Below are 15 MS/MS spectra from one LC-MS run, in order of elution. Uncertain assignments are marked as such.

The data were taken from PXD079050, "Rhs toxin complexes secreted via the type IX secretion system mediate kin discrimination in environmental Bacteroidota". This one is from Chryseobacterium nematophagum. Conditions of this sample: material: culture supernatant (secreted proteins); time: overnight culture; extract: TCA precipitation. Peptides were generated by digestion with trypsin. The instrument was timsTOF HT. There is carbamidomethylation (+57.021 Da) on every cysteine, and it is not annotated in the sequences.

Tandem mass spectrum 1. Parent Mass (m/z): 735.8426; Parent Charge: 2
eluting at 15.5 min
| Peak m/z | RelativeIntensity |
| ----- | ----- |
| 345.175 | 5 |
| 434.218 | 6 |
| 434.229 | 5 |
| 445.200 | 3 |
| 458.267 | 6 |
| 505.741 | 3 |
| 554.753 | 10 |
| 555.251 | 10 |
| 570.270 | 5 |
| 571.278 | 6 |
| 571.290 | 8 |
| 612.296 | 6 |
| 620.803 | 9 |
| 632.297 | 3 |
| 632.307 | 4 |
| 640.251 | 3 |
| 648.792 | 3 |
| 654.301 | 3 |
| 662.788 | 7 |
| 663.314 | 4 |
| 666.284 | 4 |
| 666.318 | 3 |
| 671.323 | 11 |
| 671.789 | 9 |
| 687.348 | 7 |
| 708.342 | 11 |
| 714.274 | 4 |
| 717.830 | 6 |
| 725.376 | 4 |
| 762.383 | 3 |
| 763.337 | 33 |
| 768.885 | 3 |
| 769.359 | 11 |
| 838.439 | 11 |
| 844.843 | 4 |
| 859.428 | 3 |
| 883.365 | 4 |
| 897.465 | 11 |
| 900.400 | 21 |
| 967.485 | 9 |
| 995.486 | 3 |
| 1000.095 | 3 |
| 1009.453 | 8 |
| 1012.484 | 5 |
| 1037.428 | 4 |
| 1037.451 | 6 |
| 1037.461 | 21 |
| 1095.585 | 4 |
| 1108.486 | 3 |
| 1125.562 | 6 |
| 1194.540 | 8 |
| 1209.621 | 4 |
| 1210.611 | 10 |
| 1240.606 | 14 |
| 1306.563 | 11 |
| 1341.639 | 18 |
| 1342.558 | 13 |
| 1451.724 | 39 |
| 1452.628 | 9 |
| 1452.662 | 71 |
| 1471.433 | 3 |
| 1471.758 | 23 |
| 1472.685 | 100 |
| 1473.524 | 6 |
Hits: {"RGEFSADHHASEK": "90%"}
Modifications: none
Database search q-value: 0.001
Observed mass: 1469.671 Da
Residues the ladder does not order: R1-D7, S11-E12
Annotated peaks: 434.229: y4, 571.278: y5, 708.342: y6, 763.337: b7, 900.400: b8, 1037.451: b9, 1108.486: b10, 554.753: b10²⁺, 662.788: b12²⁺, 345.175: y3-H2O, 648.792: y12-H2O²⁺, 883.365: b8-NH3, 1306.563: b12-H2O, 1009.453: a9, 555.251: b10²⁺ iso1

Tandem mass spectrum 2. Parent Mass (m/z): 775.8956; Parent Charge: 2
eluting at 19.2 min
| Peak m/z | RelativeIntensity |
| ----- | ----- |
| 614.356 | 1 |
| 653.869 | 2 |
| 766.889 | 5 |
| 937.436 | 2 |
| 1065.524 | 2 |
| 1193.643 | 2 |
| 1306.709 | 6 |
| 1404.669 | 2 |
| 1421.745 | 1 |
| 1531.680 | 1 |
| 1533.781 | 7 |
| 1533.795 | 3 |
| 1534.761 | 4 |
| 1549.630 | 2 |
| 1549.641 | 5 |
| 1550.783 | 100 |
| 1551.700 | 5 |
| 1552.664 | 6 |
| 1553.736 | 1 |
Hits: {"EDLKKDNTNQFAK": "90%"}
Modifications: none
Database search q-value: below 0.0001
Observed mass: 1549.777 Da
Residues the ladder does not order: D6-A12
Annotated peaks: 937.436: y8, 1065.524: y9, 1193.643: y10, 1306.709: y11, 653.869: y11²⁺, 1421.745: y12, 614.356: b5, 1404.669: b12, 766.889: precursor-H2O²⁺, 1550.783: precursor

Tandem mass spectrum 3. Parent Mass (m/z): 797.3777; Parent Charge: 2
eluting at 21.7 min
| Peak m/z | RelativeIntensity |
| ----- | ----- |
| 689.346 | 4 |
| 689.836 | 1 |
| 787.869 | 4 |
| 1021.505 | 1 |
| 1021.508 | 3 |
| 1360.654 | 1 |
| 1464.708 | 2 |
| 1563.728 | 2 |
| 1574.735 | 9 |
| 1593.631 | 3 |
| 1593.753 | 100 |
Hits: {"ESPTGDEGRYNIQK": "60%"}
Observed mass: 1592.741 Da
Annotated peaks: 689.346: y12²⁺, 1464.708: y13, 1360.654: y12-NH3, 1593.753: precursor

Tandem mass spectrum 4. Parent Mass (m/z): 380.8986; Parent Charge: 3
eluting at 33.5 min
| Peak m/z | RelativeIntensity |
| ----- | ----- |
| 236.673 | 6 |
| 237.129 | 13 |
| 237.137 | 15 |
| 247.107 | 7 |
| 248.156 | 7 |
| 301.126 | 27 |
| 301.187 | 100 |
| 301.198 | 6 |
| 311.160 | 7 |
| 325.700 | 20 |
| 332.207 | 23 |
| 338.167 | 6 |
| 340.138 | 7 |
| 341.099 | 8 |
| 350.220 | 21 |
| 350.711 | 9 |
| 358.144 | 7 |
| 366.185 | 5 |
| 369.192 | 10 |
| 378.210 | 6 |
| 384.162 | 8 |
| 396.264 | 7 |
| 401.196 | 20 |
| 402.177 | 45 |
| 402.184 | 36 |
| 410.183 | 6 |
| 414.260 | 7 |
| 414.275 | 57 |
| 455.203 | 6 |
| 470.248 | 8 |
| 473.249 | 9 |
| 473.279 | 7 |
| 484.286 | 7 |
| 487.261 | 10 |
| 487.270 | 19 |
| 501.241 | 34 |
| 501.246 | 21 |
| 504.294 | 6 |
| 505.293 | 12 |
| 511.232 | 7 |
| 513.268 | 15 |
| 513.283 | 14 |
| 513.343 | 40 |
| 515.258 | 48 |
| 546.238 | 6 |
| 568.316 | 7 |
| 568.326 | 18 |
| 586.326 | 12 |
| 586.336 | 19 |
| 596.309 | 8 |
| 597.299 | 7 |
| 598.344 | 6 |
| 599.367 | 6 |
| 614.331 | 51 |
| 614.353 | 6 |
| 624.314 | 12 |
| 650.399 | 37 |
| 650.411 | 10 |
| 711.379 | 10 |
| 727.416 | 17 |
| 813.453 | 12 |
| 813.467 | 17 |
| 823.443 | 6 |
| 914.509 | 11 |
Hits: {"ILTYHVLPGK": "99%"}
Modifications: none
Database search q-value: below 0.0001
Observed mass: 1139.674 Da
Residues the ladder does not order: P8-K10
Annotated peaks: 301.187: y3, 414.275: y4, 513.343: y5, 650.399: y6, 325.700: y6²⁺, 813.467: y7, 914.509: y8, 727.416: b6, 396.264: y4-H2O, 505.293: y9-H2O²⁺, 473.279: b4-H2O, 350.220: HVL internal, 402.177: TYH internal, 501.246: TYHV internal, 513.283: YHVL internal, 515.258: LTYH internal

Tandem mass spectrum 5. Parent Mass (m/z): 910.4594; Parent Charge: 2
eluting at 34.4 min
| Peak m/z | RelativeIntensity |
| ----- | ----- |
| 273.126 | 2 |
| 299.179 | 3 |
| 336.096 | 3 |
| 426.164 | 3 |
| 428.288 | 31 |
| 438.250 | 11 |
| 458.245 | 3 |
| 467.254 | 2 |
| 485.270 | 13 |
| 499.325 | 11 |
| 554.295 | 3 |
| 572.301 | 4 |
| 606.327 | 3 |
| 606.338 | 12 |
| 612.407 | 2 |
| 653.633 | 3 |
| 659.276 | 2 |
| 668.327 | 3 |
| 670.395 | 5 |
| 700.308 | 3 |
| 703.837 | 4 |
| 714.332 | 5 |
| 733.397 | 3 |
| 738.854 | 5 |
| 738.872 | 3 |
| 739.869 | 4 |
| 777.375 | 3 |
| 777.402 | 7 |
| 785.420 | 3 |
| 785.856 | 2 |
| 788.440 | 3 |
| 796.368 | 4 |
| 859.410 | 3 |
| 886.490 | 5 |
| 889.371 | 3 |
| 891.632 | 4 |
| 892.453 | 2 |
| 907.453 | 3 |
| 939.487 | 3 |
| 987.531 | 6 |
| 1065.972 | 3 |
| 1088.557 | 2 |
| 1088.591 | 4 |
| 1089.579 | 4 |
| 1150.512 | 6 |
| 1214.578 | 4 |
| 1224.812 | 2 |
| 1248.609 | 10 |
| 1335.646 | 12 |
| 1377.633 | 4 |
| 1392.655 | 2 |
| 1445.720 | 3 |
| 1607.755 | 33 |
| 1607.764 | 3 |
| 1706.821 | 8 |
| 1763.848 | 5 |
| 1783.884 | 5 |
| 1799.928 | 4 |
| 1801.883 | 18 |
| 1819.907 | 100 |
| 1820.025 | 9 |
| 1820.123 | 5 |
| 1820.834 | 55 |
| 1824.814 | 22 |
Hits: {"IVMVNLDEEGNPAPHGK": "99%"}
Modifications: none
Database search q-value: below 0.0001
Observed mass: 1818.904 Da
Residues the ladder does not order: N5-L6, G10-N11, P12-A13, P14-K17
Annotated peaks: 438.250: y4, 606.338: y6, 777.402: y8, 1150.512: y11, 1377.633: y13, 738.854: y14²⁺, 1607.755: y15, 1706.821: y16, 670.395: b6, 785.420: b7, 1214.578: b11, 1819.907: precursor

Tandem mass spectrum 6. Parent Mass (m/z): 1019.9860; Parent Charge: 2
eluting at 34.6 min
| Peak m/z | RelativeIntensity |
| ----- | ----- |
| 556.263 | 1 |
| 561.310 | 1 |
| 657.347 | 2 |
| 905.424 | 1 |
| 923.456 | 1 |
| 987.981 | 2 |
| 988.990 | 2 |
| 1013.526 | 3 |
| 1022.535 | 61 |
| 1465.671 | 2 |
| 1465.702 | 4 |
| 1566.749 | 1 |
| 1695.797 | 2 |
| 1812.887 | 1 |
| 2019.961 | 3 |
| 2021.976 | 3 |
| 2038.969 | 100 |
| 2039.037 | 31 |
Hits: {"LTEETPSPFM[+15.9949]TDELREK": "60%"}
Observed mass: 2037.957 Da
Annotated peaks: 1465.702: y12, 1566.749: y13, 1695.797: y14, 657.347: y5-NH3, 556.263: b5-H2O, 987.981: precursor-CH4SO²⁺, 2038.969: precursor

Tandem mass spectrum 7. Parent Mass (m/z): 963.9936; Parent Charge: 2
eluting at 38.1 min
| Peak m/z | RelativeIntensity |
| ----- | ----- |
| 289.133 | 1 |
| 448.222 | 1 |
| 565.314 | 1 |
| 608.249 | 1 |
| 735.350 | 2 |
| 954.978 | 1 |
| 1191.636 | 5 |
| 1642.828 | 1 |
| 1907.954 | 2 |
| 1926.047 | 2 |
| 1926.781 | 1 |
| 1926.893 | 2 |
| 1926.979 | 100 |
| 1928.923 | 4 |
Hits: {"GNLYCKPSVTIEIYNR": "90%"}
Modifications: only the fixed ones
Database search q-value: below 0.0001
Observed mass: 1925.973 Da
Residues the ladder does not order: G1-L3, P7-E12, I13-R16
Annotated peaks: 565.314: y4, 1191.636: y10, 1642.828: y13, 448.222: b4, 608.249: b5, 954.978: precursor-H2O²⁺, 1926.979: precursor

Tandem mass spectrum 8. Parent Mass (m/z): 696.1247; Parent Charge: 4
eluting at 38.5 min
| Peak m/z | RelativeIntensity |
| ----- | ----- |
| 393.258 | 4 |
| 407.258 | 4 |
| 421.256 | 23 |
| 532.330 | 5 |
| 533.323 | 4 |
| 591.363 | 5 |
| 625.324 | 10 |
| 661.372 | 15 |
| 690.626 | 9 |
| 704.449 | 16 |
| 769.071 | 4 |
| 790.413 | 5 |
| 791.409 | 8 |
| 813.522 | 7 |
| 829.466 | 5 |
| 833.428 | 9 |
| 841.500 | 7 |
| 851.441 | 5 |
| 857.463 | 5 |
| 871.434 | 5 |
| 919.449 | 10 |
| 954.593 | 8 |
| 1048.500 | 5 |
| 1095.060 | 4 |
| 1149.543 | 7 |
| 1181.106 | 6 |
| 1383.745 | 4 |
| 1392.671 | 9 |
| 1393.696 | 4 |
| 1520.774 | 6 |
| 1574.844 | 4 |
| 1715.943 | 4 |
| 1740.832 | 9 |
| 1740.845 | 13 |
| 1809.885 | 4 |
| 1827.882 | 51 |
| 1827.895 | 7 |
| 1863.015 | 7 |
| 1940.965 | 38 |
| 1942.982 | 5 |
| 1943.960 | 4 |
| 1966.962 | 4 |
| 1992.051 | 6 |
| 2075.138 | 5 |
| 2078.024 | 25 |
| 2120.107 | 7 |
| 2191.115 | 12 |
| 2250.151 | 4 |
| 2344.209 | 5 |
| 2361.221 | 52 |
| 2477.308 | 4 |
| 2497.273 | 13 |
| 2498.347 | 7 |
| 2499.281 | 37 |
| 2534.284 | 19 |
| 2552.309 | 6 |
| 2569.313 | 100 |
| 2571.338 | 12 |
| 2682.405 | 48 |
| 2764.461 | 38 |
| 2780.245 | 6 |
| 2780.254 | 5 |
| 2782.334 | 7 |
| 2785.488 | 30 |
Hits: {"VLAHGILHLSGYKDKTEEEELIMR": "99%"}
Modifications: none
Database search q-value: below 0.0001
Observed mass: 2780.470 Da
Residues the ladder does not order: G5-I6, G11-Y12, D14-K15, L21-R24
Annotated peaks: 532.330: y4, 661.372: y5, 790.413: y6, 919.449: y7, 1048.500: y8, 1149.543: y9, 1392.671: y11, 1520.774: y12, 1740.845: y14, 1827.882: y15, 1940.965: y16, 2078.024: y17, 2191.115: y18, 2361.221: y20, 1181.106: y20²⁺, 833.428: y21³⁺, 625.324: y21⁴⁺, 2569.313: y22, 2682.405: y23, 421.256: b4, 591.363: b6, 704.449: b7, 841.500: b8, 954.593: b9, 1863.015: b17, 1992.051: b18, 2250.151: b20, 1809.885: y15-H2O, 2344.209: y20-NH3, 2552.309: y22-NH3, 1715.943: b16-H2O, 393.258: a4

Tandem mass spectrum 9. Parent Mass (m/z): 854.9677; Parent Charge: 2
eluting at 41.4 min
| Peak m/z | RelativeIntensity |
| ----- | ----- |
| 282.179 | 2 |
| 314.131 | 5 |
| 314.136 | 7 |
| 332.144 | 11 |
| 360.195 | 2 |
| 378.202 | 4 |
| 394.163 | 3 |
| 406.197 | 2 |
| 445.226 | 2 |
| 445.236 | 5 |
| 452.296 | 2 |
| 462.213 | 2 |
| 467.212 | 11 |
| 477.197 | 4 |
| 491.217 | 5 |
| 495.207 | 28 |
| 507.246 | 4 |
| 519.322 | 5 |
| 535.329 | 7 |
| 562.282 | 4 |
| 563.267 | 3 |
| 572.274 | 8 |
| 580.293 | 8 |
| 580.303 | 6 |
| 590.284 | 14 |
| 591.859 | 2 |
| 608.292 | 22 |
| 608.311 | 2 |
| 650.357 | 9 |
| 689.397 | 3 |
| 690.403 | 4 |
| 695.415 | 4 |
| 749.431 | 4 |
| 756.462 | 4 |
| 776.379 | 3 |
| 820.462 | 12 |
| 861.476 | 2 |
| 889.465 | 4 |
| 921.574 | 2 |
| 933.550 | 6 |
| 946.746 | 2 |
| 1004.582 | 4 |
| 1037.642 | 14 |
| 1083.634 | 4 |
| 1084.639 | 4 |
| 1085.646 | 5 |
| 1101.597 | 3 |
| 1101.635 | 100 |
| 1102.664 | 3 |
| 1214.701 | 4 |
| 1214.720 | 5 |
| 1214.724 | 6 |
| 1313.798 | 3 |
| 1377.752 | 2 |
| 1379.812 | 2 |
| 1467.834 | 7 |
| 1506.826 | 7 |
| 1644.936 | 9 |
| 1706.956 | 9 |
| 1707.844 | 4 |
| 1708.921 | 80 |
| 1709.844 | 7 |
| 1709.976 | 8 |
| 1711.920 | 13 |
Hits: {"TTEYLPAIAVDKIM[+15.9949]K": "99%"}
Modifications: oxidation on M14
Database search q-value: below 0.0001
Observed mass: 1707.921 Da
Residues the ladder does not order: K12-K15
Annotated peaks: 535.329: y4, 650.357: y5, 749.431: y6, 820.462: y7, 933.550: y8, 1004.582: y9, 1101.635: y10, 1214.720: y11, 689.397: y12²⁺, 1506.826: y13, 332.144: b3, 495.207: b4, 608.292: b5, 776.379: b7, 889.465: b8, 756.462: y7-CH4SO, 1037.642: y10-CH4SO, 1083.634: y10-H2O, 314.136: b3-H2O, 477.197: b4-H2O, 590.284: b5-H2O, 467.212: a4, 580.303: a5, 861.476: a8, 1708.921: precursor, 394.163: TEY internal, 406.197: EYL internal, 507.246: TEYL internal, 1084.639: y10-H2O iso1, 1085.646: y10-H2O iso2

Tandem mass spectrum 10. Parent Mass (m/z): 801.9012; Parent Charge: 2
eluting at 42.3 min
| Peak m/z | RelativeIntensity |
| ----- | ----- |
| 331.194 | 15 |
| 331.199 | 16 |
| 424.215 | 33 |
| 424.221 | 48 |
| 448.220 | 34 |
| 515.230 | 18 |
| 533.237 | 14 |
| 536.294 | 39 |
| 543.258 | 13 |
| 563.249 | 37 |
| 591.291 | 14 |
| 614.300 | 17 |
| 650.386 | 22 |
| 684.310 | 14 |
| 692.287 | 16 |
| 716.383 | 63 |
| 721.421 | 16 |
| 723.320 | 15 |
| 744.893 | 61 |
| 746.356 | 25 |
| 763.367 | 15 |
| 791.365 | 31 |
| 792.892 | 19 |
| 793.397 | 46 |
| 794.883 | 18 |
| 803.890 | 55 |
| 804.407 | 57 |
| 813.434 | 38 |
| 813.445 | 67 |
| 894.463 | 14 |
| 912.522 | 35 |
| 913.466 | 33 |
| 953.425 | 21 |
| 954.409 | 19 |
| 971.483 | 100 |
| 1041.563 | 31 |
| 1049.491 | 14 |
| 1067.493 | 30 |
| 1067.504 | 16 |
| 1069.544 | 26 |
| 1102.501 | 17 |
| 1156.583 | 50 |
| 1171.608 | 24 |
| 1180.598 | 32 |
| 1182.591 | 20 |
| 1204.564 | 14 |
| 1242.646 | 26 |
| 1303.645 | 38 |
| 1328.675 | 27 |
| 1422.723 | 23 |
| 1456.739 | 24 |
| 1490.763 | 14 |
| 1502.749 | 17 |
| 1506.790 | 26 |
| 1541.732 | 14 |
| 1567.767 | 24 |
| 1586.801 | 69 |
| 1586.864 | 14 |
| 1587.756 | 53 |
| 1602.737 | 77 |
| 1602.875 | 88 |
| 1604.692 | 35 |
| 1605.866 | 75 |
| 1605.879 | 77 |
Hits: {"AGTMATVGTTSFFPSK": "90%"}
Modifications: none
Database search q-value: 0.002
Observed mass: 1601.788 Da
Residues the ladder does not order: A1-M4, G8-F13, P14-K16
Annotated peaks: 331.199: y3, 971.483: y9, 1171.608: y11, 1242.646: y12, 533.237: b6, 1456.739: y14-H2O, 515.230: b6-H2O, 614.300: b7-H2O, 792.892: precursor-H2O²⁺, 793.397: precursor-NH3²⁺
Apparently also in the isolation window: DGKFDEVYLIYNK (2+), giving 424.221: y3, 448.220: b4, 563.249: b5, 650.386: y5, 692.287: b6, 791.365: b7, 912.522: y7, 1041.563: y8, 1067.504: b9, 1180.598: b10

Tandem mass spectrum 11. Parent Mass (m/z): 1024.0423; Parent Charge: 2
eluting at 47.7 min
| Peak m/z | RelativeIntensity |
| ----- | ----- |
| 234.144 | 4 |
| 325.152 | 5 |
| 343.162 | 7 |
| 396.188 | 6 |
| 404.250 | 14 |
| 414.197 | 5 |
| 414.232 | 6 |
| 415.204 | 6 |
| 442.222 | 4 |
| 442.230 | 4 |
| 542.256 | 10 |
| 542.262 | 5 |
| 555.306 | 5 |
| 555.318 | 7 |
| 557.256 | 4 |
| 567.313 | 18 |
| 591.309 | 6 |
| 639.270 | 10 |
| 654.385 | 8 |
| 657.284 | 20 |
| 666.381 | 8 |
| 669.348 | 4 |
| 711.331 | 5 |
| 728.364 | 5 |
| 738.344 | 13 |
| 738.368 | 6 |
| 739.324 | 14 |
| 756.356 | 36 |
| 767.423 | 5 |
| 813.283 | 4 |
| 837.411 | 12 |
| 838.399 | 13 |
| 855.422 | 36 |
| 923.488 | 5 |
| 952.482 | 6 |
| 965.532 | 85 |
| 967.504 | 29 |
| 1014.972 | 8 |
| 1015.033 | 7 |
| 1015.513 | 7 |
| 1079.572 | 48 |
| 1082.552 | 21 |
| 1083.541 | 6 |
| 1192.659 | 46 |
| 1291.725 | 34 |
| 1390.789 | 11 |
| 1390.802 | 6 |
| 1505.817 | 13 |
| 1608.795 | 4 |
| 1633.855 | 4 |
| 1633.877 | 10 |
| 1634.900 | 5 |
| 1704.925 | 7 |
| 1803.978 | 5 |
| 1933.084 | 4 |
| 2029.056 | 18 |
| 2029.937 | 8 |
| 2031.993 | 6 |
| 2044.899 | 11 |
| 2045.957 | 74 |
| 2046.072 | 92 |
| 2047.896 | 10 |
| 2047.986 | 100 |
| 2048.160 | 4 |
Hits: {"ENVAQDVVLNPTTVYGISK": "99%"}
Modifications: none
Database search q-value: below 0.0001
Observed mass: 2046.070 Da
Residues the ladder does not order: E1-N2, P11-T12, G16-I17, S18-K19
Annotated peaks: 234.144: y2, 404.250: y4, 567.313: y5, 666.381: y6, 767.423: y7, 965.532: y9, 1079.572: y10, 1192.659: y11, 1291.725: y12, 1390.789: y13, 1505.817: y14, 1633.877: y15, 1704.925: y16, 1803.978: y17, 343.162: b3, 414.197: b4, 542.256: b5, 657.284: b6, 756.356: b7, 855.422: b8, 1082.552: b10, 325.152: b3-H2O, 396.188: b4-H2O, 639.270: b6-H2O, 738.344: b7-H2O, 739.324: b7-NH3, 837.411: b8-H2O, 838.399: b8-NH3, 1015.033: precursor-H2O²⁺, 1015.513: precursor-NH3²⁺, 442.230: QDVV internal

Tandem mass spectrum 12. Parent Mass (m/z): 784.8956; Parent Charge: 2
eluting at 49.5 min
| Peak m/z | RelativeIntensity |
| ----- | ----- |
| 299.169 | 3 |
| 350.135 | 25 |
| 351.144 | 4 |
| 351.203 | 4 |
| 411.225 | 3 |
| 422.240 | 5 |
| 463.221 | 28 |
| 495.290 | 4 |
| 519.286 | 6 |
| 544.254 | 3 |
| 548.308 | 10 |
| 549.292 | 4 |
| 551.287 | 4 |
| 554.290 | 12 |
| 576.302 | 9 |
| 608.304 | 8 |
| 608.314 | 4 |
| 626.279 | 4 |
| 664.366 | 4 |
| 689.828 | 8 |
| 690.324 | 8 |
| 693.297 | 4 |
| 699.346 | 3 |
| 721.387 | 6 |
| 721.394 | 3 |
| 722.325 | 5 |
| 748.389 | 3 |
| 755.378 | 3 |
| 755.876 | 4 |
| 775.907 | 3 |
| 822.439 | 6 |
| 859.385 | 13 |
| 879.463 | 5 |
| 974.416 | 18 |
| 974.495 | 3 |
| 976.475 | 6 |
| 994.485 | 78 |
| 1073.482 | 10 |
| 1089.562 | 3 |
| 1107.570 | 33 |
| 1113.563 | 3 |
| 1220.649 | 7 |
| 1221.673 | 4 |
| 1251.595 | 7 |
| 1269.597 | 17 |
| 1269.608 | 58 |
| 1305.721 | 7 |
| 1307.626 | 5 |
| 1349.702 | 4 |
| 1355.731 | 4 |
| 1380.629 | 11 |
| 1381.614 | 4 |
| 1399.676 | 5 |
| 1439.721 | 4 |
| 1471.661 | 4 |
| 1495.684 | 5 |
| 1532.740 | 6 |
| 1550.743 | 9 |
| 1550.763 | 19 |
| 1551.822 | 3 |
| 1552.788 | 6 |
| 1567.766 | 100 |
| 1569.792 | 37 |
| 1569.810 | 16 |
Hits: {"GYELINGTLGEAFGK": "90%"}
Modifications: none
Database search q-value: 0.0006
Observed mass: 1567.777 Da
Residues the ladder does not order: G1-E3, F13-K15
Annotated peaks: 351.203: y3, 422.240: y4, 551.287: y5, 608.304: y6, 721.387: y7, 822.439: y8, 879.463: y9, 350.135: b3, 463.221: b4, 576.302: b5, 976.475: y10-NH3, 1089.562: y11-NH3, 548.308: a5, 775.907: precursor-H2O²⁺

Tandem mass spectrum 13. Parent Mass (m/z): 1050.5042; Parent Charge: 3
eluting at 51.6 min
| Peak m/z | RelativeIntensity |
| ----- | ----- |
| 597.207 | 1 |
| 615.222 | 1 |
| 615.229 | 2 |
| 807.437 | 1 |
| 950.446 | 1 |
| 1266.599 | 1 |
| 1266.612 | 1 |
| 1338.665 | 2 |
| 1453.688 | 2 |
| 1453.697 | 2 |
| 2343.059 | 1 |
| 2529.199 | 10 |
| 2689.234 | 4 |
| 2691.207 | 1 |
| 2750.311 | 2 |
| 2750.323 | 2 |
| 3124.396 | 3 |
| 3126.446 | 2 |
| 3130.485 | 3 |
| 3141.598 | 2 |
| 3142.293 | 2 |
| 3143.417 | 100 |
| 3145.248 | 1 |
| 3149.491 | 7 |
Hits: {"GENVTYVEIFDDKATGESSSNVFTGDIVR": "60%"}
Observed mass: 3148.491 Da
Annotated peaks: 807.437: y7, 2750.311: y25, 2343.059: b22, 3149.491: precursor

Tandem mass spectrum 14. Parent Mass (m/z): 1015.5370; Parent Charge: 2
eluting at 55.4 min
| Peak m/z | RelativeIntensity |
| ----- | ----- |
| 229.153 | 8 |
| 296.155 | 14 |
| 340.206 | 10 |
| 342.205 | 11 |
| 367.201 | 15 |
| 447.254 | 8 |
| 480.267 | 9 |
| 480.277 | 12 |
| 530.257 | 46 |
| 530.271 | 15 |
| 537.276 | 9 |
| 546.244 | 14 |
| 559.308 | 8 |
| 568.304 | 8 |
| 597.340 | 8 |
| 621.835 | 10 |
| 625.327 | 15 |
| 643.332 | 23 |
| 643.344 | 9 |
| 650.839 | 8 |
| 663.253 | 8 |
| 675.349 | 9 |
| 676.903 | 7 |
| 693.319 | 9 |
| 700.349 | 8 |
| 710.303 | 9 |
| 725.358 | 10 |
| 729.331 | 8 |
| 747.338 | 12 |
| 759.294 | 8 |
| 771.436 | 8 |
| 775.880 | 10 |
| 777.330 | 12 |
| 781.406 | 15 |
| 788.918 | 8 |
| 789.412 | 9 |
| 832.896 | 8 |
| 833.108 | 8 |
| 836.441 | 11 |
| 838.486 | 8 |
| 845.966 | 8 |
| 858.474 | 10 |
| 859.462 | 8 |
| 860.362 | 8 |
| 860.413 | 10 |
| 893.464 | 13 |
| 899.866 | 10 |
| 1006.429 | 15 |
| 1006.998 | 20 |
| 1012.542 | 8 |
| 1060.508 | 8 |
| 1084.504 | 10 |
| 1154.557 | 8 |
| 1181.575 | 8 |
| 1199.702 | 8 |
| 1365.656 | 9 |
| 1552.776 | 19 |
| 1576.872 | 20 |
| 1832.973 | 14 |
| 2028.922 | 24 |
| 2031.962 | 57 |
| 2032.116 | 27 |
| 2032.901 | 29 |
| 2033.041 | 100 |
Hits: {"[-17.0265]-QIAAISVDDYISKIPEER": "90%"}
Modifications: cyclisation to pyroglutamate on the N-terminus
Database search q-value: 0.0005
Observed mass: 2029.059 Da
Residues the ladder does not order: Q1-A3, S6-D8, D9-I11, P15-R18
Annotated peaks: 530.257: y4, 643.344: y5, 771.436: y6, 858.474: y7, 625.327: y10²⁺, 775.880: y13²⁺, 296.155: b3, 367.201: b4, 480.277: b5, 781.406: b8, 559.308: y9-NH3²⁺, 1154.557: b11-H2O, 1006.998: precursor-NH3²⁺

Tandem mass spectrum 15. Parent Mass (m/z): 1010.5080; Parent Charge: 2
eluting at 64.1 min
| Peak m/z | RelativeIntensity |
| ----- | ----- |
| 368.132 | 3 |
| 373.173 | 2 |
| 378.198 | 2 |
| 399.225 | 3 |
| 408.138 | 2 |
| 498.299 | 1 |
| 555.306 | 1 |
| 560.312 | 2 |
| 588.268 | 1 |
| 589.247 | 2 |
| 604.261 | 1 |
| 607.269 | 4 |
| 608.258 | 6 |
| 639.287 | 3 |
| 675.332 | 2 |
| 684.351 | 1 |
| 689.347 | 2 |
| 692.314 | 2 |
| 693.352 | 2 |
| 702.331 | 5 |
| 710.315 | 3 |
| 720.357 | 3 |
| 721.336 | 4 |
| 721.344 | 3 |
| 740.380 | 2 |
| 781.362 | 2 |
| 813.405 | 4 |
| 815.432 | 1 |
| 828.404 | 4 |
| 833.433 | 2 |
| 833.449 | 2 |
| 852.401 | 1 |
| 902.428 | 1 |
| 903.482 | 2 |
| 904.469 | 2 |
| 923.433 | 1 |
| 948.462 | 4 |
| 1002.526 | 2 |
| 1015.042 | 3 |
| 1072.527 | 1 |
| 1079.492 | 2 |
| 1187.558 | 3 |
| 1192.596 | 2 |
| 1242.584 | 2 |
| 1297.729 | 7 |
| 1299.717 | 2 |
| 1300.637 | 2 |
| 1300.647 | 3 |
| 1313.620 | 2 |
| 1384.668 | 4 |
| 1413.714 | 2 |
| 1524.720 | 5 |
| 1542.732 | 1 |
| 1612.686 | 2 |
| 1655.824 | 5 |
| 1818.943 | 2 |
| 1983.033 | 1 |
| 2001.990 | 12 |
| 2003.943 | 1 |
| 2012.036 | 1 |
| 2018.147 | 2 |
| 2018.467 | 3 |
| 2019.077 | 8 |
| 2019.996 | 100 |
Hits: {"EKDAYILDMLSSYLSSGK": "90%"}
Modifications: none
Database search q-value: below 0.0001
Observed mass: 2019.001 Da
Residues the ladder does not order: E1-D3, A4-Y5, S11-L14, S15-K18
Annotated peaks: 378.198: y4, 828.404: y8, 1072.527: y10, 1187.558: y11, 1300.647: y12, 1413.714: y13, 373.173: b3, 607.269: b5, 720.357: b6, 833.433: b7, 948.462: b8, 1079.492: b9, 1192.596: b10, 589.247: b5-H2O, 702.331: b6-H2O, 815.432: b7-H2O, 813.405: b14-NH3²⁺, 2019.996: precursor